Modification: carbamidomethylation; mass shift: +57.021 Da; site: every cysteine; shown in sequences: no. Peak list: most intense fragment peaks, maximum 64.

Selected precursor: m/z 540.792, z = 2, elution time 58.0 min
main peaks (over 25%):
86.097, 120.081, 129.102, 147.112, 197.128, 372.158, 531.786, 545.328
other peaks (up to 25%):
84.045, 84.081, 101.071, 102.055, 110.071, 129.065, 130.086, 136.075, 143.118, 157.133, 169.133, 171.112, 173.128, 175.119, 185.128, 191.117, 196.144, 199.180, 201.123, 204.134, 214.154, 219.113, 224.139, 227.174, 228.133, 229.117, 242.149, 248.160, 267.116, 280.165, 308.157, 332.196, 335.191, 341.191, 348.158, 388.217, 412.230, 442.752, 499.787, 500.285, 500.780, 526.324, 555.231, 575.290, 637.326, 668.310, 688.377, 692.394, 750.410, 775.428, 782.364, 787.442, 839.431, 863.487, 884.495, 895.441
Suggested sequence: QLM(ox)FPLSTK
ID confidence: very high
Modifications: oxidation on M3 | Formula: C49H81N11O14S | Theoretical neutral mass: 1079.5685 Da
Marked peaks: immonium L/I 86.097 | b3-NH3 372.158 | y5 545.328 | immonium F 120.081 | y1-H2O 129.102 | p-H2O(2+) 531.786 | y1 147.112 | y6 692.394 | y3 335.191 | int. LS 201.123 | a2 214.154 | immonium K-NH3 84.081 | a1 101.071 | y1-NH3 130.086 | y2 248.160 | y7 839.431 | immonium Q-NH3 84.045 | int. LS-CO 173.128 | b2-H2O 224.139 | y7-CH4SO 775.428 | b2 242.149
Apparently also in the isolation window: M(ox)SLYGAVPVLYAHGK/3 at m/z 541.28, with y2 204.134 | y3 341.191 | b3 348.158 | y4 412.230 | y5 575.290 | y6 688.377 | y7 787.442 | y8 884.495

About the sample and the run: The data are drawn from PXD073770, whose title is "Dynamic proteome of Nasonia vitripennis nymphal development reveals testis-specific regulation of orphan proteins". Sample organism: Nasonia vitripennis. Protein cleavage by trypsin. The measurements were made on Q Exactive HF.